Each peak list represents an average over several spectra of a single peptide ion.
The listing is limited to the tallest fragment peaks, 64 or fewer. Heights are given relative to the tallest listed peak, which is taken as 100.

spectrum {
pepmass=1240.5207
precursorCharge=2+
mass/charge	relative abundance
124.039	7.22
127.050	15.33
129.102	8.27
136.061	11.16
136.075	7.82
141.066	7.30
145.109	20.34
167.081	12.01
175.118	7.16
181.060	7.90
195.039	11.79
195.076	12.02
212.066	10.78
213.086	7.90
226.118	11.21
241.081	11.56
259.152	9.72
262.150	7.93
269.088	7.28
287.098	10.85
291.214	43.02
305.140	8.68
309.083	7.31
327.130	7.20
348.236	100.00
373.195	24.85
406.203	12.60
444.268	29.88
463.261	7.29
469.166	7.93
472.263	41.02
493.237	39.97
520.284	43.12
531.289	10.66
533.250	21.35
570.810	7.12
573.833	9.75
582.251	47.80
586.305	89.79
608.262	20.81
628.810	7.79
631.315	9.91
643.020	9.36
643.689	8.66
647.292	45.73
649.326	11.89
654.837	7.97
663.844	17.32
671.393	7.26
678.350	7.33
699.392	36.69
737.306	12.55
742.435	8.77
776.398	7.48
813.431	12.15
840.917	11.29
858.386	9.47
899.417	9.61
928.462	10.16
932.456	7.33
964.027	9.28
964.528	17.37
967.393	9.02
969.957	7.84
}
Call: [iTRAQ4plex]-NNVNINDS[Phospho]YEEGEEEGDGK[iTRAQ4plex] [moderate] / [iTRAQ4plex]-NNVNINDSY[Phospho]EEGEEEGDGK[iTRAQ4plex] [very weak]
The site of the modification is ambiguous.
Assigned peaks, assuming the first: {"y2": 348.236, "b4": 586.305, "y4": 520.284, "y1": 291.214, "b3": 472.263, "b5": 699.392, "a3": 444.268, "b2": 373.195, "tag ion": 145.109, "b6": 813.431, "y5": 649.326, "b7": 928.462, "y5-H2O": 631.315, "b1": 259.152, "imm Y": 136.075, "y3": 463.261, "a5": 671.393}

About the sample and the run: The sample comes from Plasmodium falciparum. MS2 fragmentation method: HCD.